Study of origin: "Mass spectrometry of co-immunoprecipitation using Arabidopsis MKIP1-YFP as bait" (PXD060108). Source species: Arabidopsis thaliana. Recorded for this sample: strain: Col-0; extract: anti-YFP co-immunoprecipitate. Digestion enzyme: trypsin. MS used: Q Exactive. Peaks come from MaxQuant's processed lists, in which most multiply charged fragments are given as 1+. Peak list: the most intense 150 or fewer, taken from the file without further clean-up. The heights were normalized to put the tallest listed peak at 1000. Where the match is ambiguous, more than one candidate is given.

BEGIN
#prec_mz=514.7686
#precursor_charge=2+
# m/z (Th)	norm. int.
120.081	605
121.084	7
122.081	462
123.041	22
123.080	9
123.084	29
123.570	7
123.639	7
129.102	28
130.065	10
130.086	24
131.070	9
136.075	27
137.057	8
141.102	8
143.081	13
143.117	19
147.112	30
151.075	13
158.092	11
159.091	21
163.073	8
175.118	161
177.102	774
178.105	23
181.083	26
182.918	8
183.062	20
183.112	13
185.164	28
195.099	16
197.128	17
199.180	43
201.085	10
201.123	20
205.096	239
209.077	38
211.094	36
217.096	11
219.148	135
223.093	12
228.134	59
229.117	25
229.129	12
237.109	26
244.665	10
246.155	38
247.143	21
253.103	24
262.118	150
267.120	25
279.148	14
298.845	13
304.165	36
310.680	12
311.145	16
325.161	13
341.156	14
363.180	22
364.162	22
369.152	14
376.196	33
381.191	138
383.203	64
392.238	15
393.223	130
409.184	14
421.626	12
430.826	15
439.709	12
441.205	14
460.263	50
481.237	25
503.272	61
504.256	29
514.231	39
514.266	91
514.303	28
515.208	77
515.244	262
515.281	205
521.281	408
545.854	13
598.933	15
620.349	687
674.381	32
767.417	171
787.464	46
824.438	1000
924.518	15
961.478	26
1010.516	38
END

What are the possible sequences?
GFGFVQFAR, 0.99

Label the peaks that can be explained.
175.118 [y_1], 246.155 [y_2], 393.223 [y_3], 521.281 [y_4], 620.349 [y_5], 310.680 [y_5²⁺], 767.417 [y_6], 824.438 [y_7], 205.096 [b_2], 262.118 [b_3], 409.184 [b_4], 158.092 [y_1-NH3], 229.129 [y_2-NH3], 376.196 [y_3-NH3], 503.272 [y_4-H2O], 504.256 [y_4-NH3], 177.102 [a_2], 381.191 [a_4], 219.148 [internal FV-CO], 228.134 [internal VQ], 247.143 [internal FV], 304.165 [internal GFV], 120.081 [F immonium], 121.084 [F immonium M+1], 178.105 [a_2 M+1]

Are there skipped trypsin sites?
The peptide contains none.